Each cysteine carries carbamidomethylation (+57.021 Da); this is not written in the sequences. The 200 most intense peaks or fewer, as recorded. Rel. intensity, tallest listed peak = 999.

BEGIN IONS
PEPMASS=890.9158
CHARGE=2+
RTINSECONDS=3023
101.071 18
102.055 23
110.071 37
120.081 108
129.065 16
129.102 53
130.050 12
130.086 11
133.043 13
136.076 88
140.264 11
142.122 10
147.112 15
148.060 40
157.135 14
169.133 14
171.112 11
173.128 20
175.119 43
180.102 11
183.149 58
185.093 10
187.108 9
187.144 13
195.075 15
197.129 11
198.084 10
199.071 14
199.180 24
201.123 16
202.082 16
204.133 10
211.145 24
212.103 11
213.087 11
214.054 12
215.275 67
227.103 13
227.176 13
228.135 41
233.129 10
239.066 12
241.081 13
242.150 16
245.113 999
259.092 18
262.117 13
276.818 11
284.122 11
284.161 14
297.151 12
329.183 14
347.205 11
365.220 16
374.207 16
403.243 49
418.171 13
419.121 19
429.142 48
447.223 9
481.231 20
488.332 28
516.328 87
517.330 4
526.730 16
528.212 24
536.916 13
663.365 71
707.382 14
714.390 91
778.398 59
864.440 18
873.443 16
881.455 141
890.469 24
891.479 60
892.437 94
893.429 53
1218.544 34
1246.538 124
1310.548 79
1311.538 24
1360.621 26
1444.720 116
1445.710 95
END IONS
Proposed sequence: RVFIM[+15.9949]DNCEELIPE - 0.99
PTMs: oxidation on M5; Elemental formula: C76H121N19O26S2; Precursor mass error: -0.1 ppm; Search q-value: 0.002; Cleavage: one end was not made by the enzyme; Residues the ladder does not order: R1-F3, N7-C8
Ions assigned: y1 = 148.060, y2 = 245.113, b3 = 403.243, b4 = 516.328, b5 = 663.365, b6 = 778.398, b8^2 = 526.730, b10 = 1310.548, y1-H2O = 130.050, y2-H2O = 227.103, b6-CH4SO = 714.390, a4 = 488.332, int(IP-CO) = 183.149, int(LI-CO) = 199.180, int(IP) = 211.145, int(LI) = 227.176, int(EE-H2O) = 241.081, int(EE) = 259.092, int(CEE) = 419.121, imm E = 102.055, imm F = 120.081, imm C(cam) = 133.043, b4+i = 517.330

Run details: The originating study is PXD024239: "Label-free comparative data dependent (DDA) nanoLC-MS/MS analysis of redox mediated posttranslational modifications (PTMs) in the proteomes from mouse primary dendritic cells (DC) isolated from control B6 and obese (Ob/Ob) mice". The sample was sourced from Mus musculus. Peptides were generated by digestion with trypsin. Measurements were performed with Q Exactive HF as the instrument.